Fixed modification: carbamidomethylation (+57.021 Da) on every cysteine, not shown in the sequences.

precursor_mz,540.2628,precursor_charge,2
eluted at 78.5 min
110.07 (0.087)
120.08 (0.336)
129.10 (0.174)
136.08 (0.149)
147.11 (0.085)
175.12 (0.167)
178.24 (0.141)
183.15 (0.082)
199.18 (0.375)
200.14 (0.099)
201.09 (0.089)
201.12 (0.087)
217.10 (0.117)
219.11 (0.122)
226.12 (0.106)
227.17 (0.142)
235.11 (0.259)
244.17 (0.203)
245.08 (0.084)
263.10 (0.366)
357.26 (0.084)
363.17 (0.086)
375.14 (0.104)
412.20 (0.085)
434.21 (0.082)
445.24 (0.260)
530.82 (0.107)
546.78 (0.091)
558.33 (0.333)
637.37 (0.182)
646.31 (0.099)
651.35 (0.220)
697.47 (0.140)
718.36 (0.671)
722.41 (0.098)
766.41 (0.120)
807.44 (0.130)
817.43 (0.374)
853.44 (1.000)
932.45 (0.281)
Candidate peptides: {"FDVCLSNPK": "almost certain"}
Mods: only the fixed ones; Monoisotopic mass: 1078.5117 Da; Precursor error: -0.6 ppm; Explained intensity: 45%; Cleavages seen: 7 of 8; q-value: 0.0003; Protein: Pre-mRNA-splicing factor 8 homolog (prp-8, P34369); Protein's organism: Caenorhabditis elegans; Measured neutral mass: 1078.511 Da; Residues the ladder does not order: S6-N7
Ion assignments:
* 120.08 = immonium F
* 129.10 = y1-H2O
* 147.11 = y1
* 201.12 = int(LS)
* 235.11 = a2
* 244.17 = y2
* 263.10 = b2
* 375.14 = int(DVC)
* 445.24 = y4
* 558.33 = y5
* 718.36 = y6
* 817.43 = y7
* 932.45 = y8

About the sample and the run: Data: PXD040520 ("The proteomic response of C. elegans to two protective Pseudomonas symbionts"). The biological source of the sample is Caenorhabditis elegans. Sample conditions: material: whole body; genotype: wild type; treatment: Escherichia coli OP50 (control); time: 12 h post L4 (young adult); medium: peptone-free medium plates. The protein sample was treated with trypsin for digestion. Acquired on Orbitrap Fusion Lumos with HCD.